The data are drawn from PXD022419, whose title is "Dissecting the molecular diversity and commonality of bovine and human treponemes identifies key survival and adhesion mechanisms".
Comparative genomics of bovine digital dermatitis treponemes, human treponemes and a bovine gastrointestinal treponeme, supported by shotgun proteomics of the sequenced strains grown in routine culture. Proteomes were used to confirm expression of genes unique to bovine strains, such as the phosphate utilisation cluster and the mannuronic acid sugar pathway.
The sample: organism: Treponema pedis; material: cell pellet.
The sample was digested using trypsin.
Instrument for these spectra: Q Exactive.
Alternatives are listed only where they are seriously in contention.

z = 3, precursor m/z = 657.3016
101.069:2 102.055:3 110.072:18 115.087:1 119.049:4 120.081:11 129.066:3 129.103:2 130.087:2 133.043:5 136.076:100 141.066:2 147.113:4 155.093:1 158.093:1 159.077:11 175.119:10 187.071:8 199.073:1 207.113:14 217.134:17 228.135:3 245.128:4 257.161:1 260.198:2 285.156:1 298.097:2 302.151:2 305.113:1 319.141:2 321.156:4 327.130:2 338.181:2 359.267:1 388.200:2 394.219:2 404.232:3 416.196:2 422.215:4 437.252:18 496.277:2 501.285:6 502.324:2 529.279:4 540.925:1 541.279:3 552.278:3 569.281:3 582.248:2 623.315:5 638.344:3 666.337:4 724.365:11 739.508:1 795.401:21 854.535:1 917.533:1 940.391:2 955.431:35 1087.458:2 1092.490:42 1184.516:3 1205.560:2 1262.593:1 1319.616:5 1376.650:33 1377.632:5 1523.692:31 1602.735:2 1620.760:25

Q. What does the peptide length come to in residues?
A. 18 residues long.

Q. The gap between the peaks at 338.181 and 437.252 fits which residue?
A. The match is valine (V): gap 99.071, residue mass 99.068.

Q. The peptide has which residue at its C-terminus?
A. The residue is arginine (R).

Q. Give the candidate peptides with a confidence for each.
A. DAYPFGGGLHC[Carbamidomethyl]ATADVYR
Posterior probability: 99%

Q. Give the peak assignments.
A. 136.076 [imm Y]; 1092.490 [y9]; 955.431 [y8]; 1376.650 [y13]; 1620.760 [y15]; 795.401 [y7]; 437.252 [y3]; 110.072 [imm H]; 217.134 [internal PF-CO]; 724.365 [y6]; 159.077 [a2]; 120.081 [imm F]; 175.119 [y1]; 187.071 [b2]; 1319.616 [y12]; 133.043 [imm C(cam)]; 623.315 [y5]; 245.128 [internal PF]; 529.279 [internal PFGGGL]; 321.156 [y2-NH3]; 228.135 [internal GGL]; 552.278 [y4]; 298.097 [internal HC[Carbamidomethyl]]; 338.181 [y2]; 416.196 [internal PFGGG]; 1602.735 [y15-H2O]; 319.141 [internal FGGG]; 302.151 [internal PFG]; 158.093 [y1-NH3]; 540.925 [y15^3]; 285.156 [internal GGGL]; 1262.593 [y11]